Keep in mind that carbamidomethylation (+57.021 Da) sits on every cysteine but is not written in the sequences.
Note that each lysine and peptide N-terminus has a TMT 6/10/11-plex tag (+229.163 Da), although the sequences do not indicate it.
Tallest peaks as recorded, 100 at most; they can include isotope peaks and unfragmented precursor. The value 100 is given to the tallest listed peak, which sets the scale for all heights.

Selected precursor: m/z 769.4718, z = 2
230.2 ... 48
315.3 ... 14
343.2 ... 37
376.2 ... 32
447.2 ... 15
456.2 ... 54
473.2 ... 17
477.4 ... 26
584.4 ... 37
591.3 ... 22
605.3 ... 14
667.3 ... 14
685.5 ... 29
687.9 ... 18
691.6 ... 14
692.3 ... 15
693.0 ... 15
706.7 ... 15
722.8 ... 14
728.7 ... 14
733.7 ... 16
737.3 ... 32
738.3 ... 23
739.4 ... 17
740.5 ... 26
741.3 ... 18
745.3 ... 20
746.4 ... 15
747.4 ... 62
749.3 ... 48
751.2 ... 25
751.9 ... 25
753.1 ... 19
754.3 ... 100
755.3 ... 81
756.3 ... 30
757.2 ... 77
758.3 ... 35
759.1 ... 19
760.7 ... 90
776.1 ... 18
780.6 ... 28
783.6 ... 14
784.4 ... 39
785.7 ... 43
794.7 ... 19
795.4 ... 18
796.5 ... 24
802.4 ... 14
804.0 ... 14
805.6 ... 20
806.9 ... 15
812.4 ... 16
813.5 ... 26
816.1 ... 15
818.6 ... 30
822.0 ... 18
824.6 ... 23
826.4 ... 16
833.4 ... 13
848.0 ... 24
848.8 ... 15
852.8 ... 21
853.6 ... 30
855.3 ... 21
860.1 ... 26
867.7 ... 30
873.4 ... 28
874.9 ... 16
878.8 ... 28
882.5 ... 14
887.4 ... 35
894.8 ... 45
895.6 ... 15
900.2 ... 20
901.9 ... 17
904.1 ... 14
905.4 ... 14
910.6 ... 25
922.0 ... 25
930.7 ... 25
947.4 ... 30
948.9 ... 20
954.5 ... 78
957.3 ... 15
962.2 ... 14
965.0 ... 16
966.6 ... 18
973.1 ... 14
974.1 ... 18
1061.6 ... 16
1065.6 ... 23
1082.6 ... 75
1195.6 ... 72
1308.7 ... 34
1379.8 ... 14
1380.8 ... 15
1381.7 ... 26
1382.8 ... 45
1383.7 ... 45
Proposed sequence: LIQTVYNTK, secure, 99%
Modified residues: only the fixed ones; Precursor error: +0.6 ppm; Protein's organism: Homo sapiens; Order not fixed by the main ion series: none
Peaks accounted for:
y1 +K 376.2
y2 +T 477.4
y3 +N 591.3
y4 +Y 754.3
y5 +V 853.6
y6 +T 954.5
y7 +Q 1082.6
y8 +I 1195.6
b1 +L 343.2
b2 +I 456.2
b3 +Q 584.4
b4 +T 685.5
b5 +V 784.4
b6 +Y 947.4
b7 +N 1061.6
b4-H2O 667.3
precursor-H2O(2+) 760.7

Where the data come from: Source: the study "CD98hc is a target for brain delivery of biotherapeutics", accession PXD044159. Species of origin: Homo sapiens. The protein sample was treated with trypsin for digestion. Measured on Orbitrap Fusion (CID). Expect fragment mass errors of up to 0.5 m/z.